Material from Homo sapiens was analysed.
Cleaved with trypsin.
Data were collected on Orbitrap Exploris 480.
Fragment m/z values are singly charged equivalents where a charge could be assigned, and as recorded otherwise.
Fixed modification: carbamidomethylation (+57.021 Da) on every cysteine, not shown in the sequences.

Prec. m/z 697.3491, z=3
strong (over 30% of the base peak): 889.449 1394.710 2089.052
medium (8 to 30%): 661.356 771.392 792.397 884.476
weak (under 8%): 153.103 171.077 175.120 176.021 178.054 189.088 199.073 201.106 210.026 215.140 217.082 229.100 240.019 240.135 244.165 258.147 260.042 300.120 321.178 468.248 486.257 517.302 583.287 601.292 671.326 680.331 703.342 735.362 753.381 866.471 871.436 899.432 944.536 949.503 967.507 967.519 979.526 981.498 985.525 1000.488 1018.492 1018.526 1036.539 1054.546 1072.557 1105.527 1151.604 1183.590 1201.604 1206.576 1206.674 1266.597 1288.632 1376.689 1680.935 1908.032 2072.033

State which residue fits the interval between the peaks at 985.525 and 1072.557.
Here the gap is 87.032, a match for serine (S) with its residue mass of 87.032.

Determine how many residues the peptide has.
The peptide is 20 residues long.

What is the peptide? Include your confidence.
EKEVDGLLTSEPMGSPVSSK (99%)

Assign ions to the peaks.
ion	m/z
y(3)	321.18
y(5)	517.30
y(7)	661.36
y(8)	792.40
y(9)	889.45
y(10)	1018.49
y(11)	1105.53
y(12)	1206.58
b(2)	258.15
b(4)	486.26
b(5)	601.29
b(7)	771.39
b(8)	884.48
b(9)	985.53
b(10)	1072.56
b(11)	1201.60
y(9)-H2O	871.44
y(10)-H2O	1000.49
b(2)-H2O	240.14
b(4)-H2O	468.25
b(7)-H2O	753.38
b(8)-H2O	866.47
b(9)-H2O	967.51
b(10)-H2O	1054.55
b(11)-H2O	1183.59
TS-H2O internal	171.08
TS internal	189.09
SE-H2O internal	199.07
PM-CO internal	201.11
LT internal	215.14
SE internal	217.08
PM internal	229.10

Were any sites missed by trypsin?
Yes, 1; the enzyme did not cut after K2.

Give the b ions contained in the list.
b2, b4, b5, b7, b8, b9, b10 and b11.